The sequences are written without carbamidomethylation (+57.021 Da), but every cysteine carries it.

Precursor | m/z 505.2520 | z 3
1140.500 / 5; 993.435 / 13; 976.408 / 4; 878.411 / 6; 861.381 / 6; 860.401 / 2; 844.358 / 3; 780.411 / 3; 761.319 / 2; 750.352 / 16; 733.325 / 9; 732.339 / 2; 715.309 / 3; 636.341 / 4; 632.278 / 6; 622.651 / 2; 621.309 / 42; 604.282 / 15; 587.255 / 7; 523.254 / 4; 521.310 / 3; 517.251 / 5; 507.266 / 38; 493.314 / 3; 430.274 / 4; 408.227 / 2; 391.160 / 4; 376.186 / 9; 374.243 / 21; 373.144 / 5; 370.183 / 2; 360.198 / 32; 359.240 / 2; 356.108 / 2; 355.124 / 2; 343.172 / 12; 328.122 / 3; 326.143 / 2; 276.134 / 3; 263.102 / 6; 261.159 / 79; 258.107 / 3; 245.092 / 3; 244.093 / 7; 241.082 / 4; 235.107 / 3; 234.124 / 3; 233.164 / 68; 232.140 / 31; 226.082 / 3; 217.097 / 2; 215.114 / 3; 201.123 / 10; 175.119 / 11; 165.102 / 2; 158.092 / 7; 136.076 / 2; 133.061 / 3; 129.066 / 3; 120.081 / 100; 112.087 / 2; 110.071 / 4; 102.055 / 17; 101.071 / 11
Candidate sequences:
1) IFLFDQENFQGR 0.99
Theoretical neutral mass: 1512.7361 Da; Precursor mass error: -1.3 ppm; Matched intensity: 87%; Bonds covered: 10 of 11; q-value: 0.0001; Organism: Danio rerio; Neutral mass: 1512.734 Da
Fragment assignments: F immonium (120.081); b2+ (261.159); a2+ (233.164); y5+ (621.309); y4+ (507.266); y3+ (360.198); y2+ (232.140); b3+ (374.243); E immonium (102.055); y6+ (750.352); y5-NH3+ (604.282); y8+ (993.435); y3-NH3+ (343.172); Q immonium (101.071); y1+ (175.119); LFD internal (376.186); y6-NH3+ (733.325); DQ internal (244.093); y1-NH3+ (158.092); y7+ (878.411); y7-NH3+ (861.381); FD internal (263.102); y9+ (1140.500); b5+ (636.341); FDQ internal (391.160); y8-NH3+ (976.408); FLFD internal (523.254); FD-CO internal (235.107); b4+ (521.310); QE internal (258.107); FQ internal (276.134); a4+ (493.314); y2-NH3+ (215.114); FLF internal (408.227); y6-H2O+ (732.339); R-NH3 immonium (112.087); y7-H2O+ (860.401)

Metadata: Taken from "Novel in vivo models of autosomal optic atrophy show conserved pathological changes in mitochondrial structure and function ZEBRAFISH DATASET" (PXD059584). The sample material stems from Danio rerio. The sample: material: larval heads. The digestion used trypsin. These spectra were measured on Q Exactive. Fragment peaks have been charge-reduced to 1+ wherever their charge could be determined.